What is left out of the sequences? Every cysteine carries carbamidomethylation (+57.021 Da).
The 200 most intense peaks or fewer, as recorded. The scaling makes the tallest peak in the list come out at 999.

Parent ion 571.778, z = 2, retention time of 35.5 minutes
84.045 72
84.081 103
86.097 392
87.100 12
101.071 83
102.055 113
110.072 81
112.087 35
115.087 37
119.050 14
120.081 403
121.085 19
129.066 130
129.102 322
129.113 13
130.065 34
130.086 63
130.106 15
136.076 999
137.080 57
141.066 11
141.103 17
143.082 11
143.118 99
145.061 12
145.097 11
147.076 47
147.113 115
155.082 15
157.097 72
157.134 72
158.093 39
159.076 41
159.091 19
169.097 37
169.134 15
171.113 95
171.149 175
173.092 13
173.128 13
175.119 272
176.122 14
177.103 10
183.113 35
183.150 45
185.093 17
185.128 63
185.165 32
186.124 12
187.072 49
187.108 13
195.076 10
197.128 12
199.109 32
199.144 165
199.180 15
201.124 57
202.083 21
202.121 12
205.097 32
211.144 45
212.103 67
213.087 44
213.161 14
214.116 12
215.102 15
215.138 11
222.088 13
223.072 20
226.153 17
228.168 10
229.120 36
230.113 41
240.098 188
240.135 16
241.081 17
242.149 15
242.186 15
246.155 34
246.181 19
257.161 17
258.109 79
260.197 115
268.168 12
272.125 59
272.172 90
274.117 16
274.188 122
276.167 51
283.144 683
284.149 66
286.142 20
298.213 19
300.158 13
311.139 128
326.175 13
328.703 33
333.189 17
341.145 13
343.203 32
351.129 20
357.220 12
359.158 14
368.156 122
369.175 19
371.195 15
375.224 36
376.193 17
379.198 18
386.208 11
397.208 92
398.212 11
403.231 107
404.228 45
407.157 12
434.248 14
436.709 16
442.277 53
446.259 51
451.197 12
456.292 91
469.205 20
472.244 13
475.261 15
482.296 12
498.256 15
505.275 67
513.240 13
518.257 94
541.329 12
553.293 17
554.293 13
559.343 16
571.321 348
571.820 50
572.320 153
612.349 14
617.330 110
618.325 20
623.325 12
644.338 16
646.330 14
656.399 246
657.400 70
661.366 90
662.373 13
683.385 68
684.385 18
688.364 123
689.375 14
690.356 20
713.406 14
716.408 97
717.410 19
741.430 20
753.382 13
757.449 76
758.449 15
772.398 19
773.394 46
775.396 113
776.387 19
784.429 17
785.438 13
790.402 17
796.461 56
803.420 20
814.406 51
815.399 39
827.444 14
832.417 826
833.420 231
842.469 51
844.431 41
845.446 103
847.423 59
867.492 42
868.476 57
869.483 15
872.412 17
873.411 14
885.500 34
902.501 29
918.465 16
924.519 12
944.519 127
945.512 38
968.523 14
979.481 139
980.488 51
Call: YFGSAVDEVR [high, 99%]
Mods: none
Chemical formula: C51H75N13O17
Intensity explained: 44%
Cleavages seen: 9 of 9
Taxon: Frankia alni
Observed mass: 1141.541 Da
Peak assignments: [(84.05, "immonium E-H2O"), (102.06, "immonium E"), (112.09, "immonium R-NH3"), (120.08, "immonium F"), (121.09, "immonium F isotope"), (129.11, "immonium R"), (136.08, "immonium Y"), (137.08, "immonium Y isotope"), (141.07, "internal SA-H2O"), (143.12, "internal AV-CO"), (145.06, "internal GS"), (158.09, "y1-NH3"), (159.08, "internal SA"), (171.11, "internal AV"), (175.12, "y1"), (176.12, "y1 isotope"), (177.10, "internal FG-CO"), (187.11, "internal VD-CO"), (201.12, "internal EV-CO"), (205.10, "internal FG"), (215.10, "internal VD"), (229.12, "internal EV"), (257.16, "y2-NH3"), (274.19, "y2"), (283.14, "a2"), (284.15, "a2 isotope"), (286.14, "internal AVD"), (300.16, "y5-H2O²⁺"), (311.14, "b2"), (379.20, "y7-H2O²⁺"), (386.21, "y3-NH3"), (403.23, "y3"), (518.26, "y4"), (617.33, "y5"), (688.36, "y6"), (775.40, "y7"), (814.41, "y8-H2O"), (832.42, "y8"), (833.42, "y8 isotope"), (979.48, "y9"), (980.49, "y9 isotope")]
Apparently also in the isolation window: EQQTPLADLK, charge 2, m/z 571.81; its peaks: y1 147.11, b2 258.11, y2 260.20, y3 375.22, y4 446.26, y5 559.34, y6 656.40, y7 757.45, y8 885.50

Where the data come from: Origin (species): Frankia alni ACN14a. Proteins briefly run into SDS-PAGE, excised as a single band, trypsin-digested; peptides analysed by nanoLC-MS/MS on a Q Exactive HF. Experimental condition: strain: ACN14a. The digestion used trypsin.